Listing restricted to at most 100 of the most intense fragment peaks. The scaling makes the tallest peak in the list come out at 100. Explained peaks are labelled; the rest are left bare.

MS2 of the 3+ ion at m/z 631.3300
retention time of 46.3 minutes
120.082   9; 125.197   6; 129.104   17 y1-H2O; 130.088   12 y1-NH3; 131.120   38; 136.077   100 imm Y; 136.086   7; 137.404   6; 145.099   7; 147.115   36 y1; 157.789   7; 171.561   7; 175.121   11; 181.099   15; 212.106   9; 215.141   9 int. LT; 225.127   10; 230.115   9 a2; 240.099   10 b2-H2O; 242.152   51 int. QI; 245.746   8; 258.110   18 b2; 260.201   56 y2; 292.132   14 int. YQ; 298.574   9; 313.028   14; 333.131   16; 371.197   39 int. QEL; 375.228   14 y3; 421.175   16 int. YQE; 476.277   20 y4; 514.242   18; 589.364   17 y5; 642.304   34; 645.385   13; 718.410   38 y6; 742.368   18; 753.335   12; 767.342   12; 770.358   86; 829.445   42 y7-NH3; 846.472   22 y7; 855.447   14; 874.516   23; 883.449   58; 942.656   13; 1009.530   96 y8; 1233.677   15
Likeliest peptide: [Acetyl]-QSKQQQIYQELTDLK, 0.90
Elemental formula: C82H134N22O29
Mass error: -0.3 ppm
Intensity explained: 56%
Cleavages seen: 9 of 14
Species: Homo sapiens
Neutral mass: 1890.968 Da

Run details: The sample originates from Homo sapiens. The technique used to fragment the peptides was HCD.